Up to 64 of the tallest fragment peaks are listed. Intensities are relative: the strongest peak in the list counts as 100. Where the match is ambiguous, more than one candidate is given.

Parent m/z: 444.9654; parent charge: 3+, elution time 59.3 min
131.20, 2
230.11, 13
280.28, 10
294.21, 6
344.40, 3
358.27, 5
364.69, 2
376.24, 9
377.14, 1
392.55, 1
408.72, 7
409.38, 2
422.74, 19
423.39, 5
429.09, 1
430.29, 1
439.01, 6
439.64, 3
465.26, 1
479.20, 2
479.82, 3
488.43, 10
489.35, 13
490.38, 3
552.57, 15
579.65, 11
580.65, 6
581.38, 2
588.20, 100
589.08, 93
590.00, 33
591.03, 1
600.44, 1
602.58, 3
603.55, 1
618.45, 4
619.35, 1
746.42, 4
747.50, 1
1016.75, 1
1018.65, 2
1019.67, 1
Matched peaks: y1 (376.24) | y1 M+1 (377.14) | b5++ (422.74) | parent-H2O+++ (439.01) | b6++ (479.20) | y2 (489.35) | y2 M+1 (490.38)
Leading candidate: (+229.16)-RTLLMIK(+229.16)
P(correct): 90%
Alternative assignments: -
Chemical formula: C55[13C]8H115N13[15N]2O13S | Error: +1.1 ppm | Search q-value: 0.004 | Protein: Inactive tyrosine-protein kinase PEAK1 (PEAK1, Q9H792) | Residues: 1699-1705 | Observed mass: 1331.874 Da | Order not fixed by the main ion series: R1-M5

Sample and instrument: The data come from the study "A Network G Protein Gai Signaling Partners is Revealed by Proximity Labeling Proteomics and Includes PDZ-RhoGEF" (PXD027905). The sample under study is from Homo sapiens. The proteins had been digested by trypsin. MS2 spectra: CID, acquired on Orbitrap Fusion. MS2 resolution: low (0.5 m/z tolerance).